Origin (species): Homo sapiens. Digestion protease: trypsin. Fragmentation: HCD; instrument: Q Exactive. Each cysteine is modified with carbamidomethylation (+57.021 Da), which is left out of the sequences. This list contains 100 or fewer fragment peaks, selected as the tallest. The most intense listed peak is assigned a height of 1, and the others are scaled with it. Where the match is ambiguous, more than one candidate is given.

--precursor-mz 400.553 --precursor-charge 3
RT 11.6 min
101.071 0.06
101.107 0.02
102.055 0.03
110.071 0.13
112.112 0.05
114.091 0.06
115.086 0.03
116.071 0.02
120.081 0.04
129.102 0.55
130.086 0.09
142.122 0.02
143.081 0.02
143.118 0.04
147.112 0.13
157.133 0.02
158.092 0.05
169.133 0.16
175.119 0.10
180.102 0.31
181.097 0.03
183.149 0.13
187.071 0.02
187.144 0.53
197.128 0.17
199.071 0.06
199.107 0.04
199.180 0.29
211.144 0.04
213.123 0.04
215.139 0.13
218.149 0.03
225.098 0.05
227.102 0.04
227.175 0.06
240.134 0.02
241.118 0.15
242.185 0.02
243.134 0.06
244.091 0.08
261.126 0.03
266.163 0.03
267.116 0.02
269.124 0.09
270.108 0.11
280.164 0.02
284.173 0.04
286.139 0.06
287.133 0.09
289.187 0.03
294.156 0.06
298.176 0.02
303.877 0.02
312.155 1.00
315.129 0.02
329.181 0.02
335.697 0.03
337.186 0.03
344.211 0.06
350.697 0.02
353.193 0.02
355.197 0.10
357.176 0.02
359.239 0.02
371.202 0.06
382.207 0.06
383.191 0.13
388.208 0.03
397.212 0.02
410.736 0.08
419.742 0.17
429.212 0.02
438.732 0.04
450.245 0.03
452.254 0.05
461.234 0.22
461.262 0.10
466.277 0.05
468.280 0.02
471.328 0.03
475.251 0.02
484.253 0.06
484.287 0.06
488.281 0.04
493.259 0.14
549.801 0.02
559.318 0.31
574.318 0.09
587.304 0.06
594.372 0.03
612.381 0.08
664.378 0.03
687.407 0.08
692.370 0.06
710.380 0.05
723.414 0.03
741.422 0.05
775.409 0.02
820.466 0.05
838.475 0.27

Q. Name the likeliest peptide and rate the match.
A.
1. TLM[Oxidation]PEKLSHK (99%)

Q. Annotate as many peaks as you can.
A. 101.107 imm(K), 102.055 imm(E), 110.071 imm(H), 129.102 y1-H2O, 130.086 y1-NH3, 147.112 y1, 187.144 a2, 197.128 b2-H2O, 215.139 b2, 266.163 y2-H2O, 280.164 y7+++, 284.173 y2, 298.176 b3-CH4SO, 337.186 PEK-H2O internal, 353.193 y3-H2O, 355.197 PEK internal, 371.202 y3, 410.736 y7-H2O++, 419.742 y7++, 461.262 y8-CH4SO++, 466.277 y4-H2O, 468.280 PEKL internal, 484.253 y8-H2O++, 484.287 y4, 493.259 y8++, 549.801 y9++, 594.372 y5-H2O, 612.381 y5, 692.370 PEKLSH internal, 723.414 y6-H2O, 741.422 y6, 820.466 y7-H2O, 838.475 y7